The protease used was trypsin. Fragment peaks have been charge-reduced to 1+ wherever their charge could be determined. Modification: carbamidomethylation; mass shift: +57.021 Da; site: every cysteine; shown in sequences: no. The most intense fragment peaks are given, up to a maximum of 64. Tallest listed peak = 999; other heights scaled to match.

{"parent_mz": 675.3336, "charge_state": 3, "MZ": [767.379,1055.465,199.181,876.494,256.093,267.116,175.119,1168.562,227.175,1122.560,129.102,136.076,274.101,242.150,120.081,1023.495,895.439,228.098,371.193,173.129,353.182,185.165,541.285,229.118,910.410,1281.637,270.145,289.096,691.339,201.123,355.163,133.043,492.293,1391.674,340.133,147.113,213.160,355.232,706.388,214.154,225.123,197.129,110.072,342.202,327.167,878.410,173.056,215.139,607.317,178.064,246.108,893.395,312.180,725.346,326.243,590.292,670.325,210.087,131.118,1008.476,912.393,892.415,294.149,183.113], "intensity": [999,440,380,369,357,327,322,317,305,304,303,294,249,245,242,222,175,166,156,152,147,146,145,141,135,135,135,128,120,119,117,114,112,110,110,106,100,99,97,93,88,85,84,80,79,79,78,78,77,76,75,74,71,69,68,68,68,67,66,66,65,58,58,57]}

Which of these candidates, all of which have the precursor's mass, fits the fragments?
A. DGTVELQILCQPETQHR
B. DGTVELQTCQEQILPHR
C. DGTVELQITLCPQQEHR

A

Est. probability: 0.99
What each peak is: 767.379: y6; 1055.465: y8; 256.093: b3-H2O; 175.119: y1; 1168.562: y9; 274.101: b3; 895.439: y7; 371.193: internal ELQ; 353.182: internal ELQ-H2O; 541.285: y4; 1281.637: y10; 355.163: b4-H2O; 133.043: immonium C(cam); 1391.674: y11-H2O; 355.232: internal LQI; 110.072: immonium H; 342.202: internal VEL; 878.410: y7-NH3; 173.056: b2; 246.108: a3; 312.180: y2; 725.346: b7-H2O; 670.325: y5